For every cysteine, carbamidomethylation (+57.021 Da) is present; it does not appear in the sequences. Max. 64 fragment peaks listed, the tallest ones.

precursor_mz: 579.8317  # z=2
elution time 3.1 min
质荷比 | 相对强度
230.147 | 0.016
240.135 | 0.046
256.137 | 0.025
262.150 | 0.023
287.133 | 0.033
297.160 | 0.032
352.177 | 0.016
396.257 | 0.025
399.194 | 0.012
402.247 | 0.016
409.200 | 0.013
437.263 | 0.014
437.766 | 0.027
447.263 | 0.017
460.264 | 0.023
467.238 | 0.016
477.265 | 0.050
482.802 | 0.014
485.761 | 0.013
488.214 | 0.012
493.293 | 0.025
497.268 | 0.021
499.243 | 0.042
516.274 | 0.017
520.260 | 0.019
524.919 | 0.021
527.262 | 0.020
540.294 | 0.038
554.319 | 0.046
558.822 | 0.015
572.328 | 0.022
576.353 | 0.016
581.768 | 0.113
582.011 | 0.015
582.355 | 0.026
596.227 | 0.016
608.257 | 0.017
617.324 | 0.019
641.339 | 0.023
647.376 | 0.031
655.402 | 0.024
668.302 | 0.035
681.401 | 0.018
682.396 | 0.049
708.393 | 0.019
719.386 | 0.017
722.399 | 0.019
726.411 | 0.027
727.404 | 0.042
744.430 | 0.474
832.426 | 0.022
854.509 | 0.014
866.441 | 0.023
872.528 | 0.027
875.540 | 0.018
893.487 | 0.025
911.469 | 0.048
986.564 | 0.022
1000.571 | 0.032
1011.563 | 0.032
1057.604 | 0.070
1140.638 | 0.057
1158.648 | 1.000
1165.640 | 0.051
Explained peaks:
- y4, 477.265
- y6, 647.376
- y7, 744.430
- y8, 872.528
- y9, 1000.571
- y10, 1057.604
- b3, 287.133
- b7, 682.396
- y2-H2O, 230.147
- y7-H2O, 726.411
- y7-NH3, 727.404
- y8-H2O, 854.509
- b9-H2O, 893.487
- p, 1158.648
Proposed sequence: TGQKPAVTQTK
Certainty: 99%
PTMs: none
Monoisotopic mass: 1157.6404 Da
Share of listed intensity explained: 60%
Bonds covered: 6 of 10
Species: Flavobacterium johnsoniae
Neutral mass: 1157.649 Da

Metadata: Sample organism: Flavobacterium johnsoniae. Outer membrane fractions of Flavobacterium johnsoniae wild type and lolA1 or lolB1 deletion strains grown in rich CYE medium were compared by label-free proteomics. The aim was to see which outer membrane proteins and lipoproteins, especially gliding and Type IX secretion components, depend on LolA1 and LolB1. Digest: trypsin. Source instrument: timsTOF Pro.